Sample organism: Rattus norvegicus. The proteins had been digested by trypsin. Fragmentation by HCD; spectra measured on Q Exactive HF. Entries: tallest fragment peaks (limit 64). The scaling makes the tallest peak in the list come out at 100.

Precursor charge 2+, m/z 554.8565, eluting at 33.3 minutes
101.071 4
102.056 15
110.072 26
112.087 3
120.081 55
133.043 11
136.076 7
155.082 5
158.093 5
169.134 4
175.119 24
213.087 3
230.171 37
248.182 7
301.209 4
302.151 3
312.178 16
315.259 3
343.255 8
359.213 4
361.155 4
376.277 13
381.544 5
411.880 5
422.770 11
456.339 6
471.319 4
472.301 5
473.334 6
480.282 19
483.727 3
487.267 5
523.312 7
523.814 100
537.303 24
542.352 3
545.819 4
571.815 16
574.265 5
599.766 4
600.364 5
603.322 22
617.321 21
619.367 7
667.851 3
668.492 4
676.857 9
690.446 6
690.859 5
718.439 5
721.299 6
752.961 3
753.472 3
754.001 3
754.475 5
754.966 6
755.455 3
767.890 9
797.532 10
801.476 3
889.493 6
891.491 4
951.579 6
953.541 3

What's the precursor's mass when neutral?
With 1.00728 as the proton mass, (m/z − 1.00728) × 2 = 1107.698 Da.

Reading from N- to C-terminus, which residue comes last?
Arginine (R)

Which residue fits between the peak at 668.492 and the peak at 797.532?
Peak-to-peak difference 129.040; matches glutamate (E), residue mass 129.043.

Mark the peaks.
102.056 [immonium E]; 110.072 [immonium H]; 112.087 [immonium R-NH3]; 158.093 [y1-NH3+]; 175.119 [y1+]; 230.171 [cleaved tag]; 312.178 [y2+]; 315.259 [a1+]; 343.255 [b1+]; 456.339 [b2+]; 668.492 [b4+]; 797.532 [b5+]

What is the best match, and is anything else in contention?
(+229.16)-LIVLEHR [95%]